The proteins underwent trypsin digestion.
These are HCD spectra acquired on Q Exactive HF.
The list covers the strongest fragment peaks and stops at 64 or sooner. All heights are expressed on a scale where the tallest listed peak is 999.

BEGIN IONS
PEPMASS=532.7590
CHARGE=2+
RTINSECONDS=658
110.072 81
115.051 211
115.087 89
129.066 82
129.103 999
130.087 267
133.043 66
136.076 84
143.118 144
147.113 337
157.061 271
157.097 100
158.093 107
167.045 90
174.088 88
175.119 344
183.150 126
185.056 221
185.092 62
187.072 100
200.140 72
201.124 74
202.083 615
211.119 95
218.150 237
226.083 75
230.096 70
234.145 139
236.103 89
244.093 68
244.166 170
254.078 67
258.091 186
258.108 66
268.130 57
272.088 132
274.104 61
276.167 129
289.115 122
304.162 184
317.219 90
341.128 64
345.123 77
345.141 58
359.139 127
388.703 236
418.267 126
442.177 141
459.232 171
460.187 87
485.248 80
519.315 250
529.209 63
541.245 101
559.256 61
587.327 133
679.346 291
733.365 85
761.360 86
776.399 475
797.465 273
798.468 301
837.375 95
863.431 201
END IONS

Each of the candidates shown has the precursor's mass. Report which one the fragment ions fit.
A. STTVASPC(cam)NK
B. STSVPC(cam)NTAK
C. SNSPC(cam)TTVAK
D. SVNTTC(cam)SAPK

It is C, SNSPC(cam)TTVAK. Matched fragment ions of the b and y series: 1 for A, 2 for B, 11 for C and 2 for D.

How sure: 99%
Ions assigned: 129.103 y1-H2O | 130.087 y1-NH3 | 133.043 immonium C(cam) | 147.113 y1 | 174.088 a2 | 185.056 b2-NH3 | 200.140 y2-H2O | 201.124 y2-NH3 | 202.083 b2 | 218.150 y2 | 272.088 b3-NH3 | 289.115 b3 | 317.219 y3 | 341.128 PC(cam)T-H2O internal | 345.123 SPC(cam) internal | 359.139 PC(cam)T internal | 388.703 y7++ | 418.267 y4 | 460.187 PC(cam)TT internal | 519.315 y5 | 559.256 PC(cam)TTV internal | 679.346 y6 | 776.399 y7 | 863.431 y8